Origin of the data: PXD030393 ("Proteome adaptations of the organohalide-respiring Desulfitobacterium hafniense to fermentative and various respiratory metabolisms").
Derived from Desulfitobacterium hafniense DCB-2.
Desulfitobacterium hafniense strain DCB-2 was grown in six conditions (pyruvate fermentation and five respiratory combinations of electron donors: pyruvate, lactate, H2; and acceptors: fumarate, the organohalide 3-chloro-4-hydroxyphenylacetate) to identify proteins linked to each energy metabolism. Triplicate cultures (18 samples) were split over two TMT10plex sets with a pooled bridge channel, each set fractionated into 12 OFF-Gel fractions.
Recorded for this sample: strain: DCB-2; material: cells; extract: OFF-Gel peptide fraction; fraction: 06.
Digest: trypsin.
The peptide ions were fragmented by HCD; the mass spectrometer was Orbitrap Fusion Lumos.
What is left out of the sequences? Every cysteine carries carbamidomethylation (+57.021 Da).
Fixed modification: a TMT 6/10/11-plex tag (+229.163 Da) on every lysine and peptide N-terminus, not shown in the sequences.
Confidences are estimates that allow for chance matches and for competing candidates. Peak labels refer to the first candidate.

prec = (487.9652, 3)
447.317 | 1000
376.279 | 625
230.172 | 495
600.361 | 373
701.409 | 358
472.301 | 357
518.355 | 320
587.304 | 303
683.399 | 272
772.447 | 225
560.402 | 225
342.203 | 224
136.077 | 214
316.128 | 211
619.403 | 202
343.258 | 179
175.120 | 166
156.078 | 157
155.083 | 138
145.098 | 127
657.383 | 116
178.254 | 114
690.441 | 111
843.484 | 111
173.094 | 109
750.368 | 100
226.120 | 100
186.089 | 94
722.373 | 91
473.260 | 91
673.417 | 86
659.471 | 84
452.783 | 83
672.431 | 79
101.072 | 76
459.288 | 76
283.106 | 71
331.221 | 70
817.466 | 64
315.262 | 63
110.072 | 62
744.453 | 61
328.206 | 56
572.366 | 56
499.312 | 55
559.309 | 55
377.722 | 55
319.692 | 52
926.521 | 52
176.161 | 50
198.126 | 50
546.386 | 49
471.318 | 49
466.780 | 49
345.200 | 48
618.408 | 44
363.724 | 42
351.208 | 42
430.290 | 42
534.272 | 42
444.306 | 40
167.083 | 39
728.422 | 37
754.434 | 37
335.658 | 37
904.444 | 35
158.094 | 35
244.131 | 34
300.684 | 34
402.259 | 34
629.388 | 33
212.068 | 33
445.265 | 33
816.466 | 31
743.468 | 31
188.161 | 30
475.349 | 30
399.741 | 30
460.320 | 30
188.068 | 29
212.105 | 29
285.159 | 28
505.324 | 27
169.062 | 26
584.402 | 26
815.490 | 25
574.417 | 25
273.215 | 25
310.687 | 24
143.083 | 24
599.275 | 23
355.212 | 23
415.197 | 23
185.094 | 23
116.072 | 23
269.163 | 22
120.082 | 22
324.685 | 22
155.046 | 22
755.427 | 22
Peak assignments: 376.279 is y1, 447.317 is y2, 518.355 is y3, 619.403 is y4, 690.441 is y5, 343.258 is b1, 472.301 is b2, 600.361 is b3, 701.409 is b4, 772.447 is b5, 843.484 is b6, 430.290 is y2-NH3, 672.431 is y5-H2O, 673.417 is y5-NH3, 743.468 is y6-H2O, 744.453 is y6-NH3, 683.399 is b4-H2O, 754.434 is b5-H2O, 755.427 is b5-NH3, 926.521 is b7-H2O, 315.262 is a1, 444.306 is a2, 572.366 is a3, 815.490 is a6, 143.083 is int(AA), 145.098 is int(TA-CO), 155.083 is int(TA-H2O), 173.094 is int(TA), 226.120 is int(TAA-H2O), 244.131 is int(TAA), 101.072 is imm Q, 230.172 is whole tag
Best candidate: LEQTAATAAK
Match probability: 99%
Other contenders: -
PTMs: only the fixed ones; Monoisotopic mass: 1460.8604 Da; Precursor error: +9.1 ppm; Share of listed intensity explained: 58%; Bonds covered: 9 of 9; Protein match: 60 kDa chaperonin (Dhaf_0716, B8FVZ4); Precursor neutral mass: 1460.874 Da; Order taken from the database: none